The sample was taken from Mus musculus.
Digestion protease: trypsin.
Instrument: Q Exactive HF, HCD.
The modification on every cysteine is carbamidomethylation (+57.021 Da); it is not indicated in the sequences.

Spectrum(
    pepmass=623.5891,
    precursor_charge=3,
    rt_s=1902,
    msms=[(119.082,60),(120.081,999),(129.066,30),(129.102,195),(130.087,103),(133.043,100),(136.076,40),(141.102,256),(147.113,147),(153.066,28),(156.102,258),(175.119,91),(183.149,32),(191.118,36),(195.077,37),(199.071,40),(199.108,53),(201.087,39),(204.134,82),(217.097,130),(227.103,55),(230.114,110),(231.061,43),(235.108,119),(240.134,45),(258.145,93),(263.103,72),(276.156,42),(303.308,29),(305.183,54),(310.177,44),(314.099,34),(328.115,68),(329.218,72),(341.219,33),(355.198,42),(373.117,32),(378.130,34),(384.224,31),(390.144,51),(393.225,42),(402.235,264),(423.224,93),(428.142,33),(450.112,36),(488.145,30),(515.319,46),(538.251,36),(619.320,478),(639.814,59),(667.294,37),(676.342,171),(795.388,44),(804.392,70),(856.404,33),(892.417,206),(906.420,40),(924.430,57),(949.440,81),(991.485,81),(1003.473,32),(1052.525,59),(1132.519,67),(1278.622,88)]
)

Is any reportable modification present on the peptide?
Negative.

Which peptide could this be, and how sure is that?
1. TQCPDDSTCCELPTGK (prob. 0.99)

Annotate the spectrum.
[(147.113, "y1"), (204.134, "y2"), (305.183, "y3"), (402.235, "y4"), (515.319, "y5"), (804.392, "y7"), (230.114, "b2"), (390.144, "b3"), (129.102, "y1-H2O"), (130.087, "y1-NH3"), (384.224, "y4-H2O"), (373.117, "b3-NH3"), (133.043, "immonium C(cam)")]
Another precursor seems to contribute: FDDTNPEKEKEDFEK (3+, m/z 624.28): b2 263.103, y2 276.156, b3 378.130, y3 423.224, y4 538.251, y5 667.294, y6 795.388, y7 924.430, y8 1052.525, y10 1278.622